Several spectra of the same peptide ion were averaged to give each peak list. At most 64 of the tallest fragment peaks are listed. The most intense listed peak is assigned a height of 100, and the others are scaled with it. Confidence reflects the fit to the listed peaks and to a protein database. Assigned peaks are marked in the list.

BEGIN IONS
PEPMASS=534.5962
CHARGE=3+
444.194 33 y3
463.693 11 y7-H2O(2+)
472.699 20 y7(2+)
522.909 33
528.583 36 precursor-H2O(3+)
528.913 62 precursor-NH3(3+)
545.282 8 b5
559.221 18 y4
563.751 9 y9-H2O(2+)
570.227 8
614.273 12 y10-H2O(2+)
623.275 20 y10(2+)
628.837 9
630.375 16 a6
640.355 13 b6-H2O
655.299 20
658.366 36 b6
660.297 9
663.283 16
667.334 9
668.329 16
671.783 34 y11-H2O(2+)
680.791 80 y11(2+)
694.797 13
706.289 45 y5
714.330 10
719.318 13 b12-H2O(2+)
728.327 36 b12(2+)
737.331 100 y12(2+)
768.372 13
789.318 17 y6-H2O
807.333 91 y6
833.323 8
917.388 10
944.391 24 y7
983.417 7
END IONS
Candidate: KIDTSLHTFDC(+57.02)HK - 99%
Modified residues: carbamidomethylation on C11
Formula: C69H108N20O22S
Calculated monoisotopic mass: 1600.7668 Da
Intensity explained: 80%
Order not shown by the fragments: T4-S5, C11-H12

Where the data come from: The origin of the sample is Zea mays. The spectra were recorded with CID fragmentation.